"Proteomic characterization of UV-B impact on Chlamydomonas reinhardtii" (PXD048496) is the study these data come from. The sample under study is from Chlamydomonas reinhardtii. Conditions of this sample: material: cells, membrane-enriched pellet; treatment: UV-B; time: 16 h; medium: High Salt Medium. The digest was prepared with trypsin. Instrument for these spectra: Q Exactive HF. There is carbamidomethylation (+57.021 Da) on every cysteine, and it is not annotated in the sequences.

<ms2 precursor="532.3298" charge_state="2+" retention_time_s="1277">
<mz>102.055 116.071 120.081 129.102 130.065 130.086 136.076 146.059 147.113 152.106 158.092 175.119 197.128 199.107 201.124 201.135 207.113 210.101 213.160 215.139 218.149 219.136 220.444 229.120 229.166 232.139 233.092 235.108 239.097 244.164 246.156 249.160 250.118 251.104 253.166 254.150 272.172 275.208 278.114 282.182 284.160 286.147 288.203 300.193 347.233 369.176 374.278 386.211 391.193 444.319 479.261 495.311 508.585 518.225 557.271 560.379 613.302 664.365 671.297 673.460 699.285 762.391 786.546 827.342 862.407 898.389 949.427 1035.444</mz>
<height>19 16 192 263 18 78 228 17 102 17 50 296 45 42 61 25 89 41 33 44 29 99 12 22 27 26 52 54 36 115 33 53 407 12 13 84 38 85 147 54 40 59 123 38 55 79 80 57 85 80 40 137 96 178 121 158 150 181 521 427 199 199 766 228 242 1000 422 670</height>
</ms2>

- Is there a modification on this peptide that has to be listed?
  No modifications to list.

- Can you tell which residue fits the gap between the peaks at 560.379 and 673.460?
  The separation is 113.081, consistent with leucine or isoleucine (L/I) at residue mass 113.084.

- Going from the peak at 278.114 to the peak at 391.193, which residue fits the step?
  Difference 113.079, in line with leucine or isoleucine (L/I) (residue mass 113.084).

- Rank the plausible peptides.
  1. NYILSVVKK [0.99]

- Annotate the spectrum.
  129.102 (y1-H2O+); 130.086 (y1-NH3+); 136.076 (Imm-Y); 147.113 (y1+); 250.118 (a2+); 275.208 (y2+); 278.114 (b2+); 282.182 (internal LSV-H2O); 300.193 (internal LSV); 374.278 (y3+); 391.193 (b3+); 560.379 (y5+); 673.460 (y6+); 786.546 (y7+)

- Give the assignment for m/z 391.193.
  The identity of the m/z 391.193 peak is b3+: the first 3 residues (NYI), charge 1+.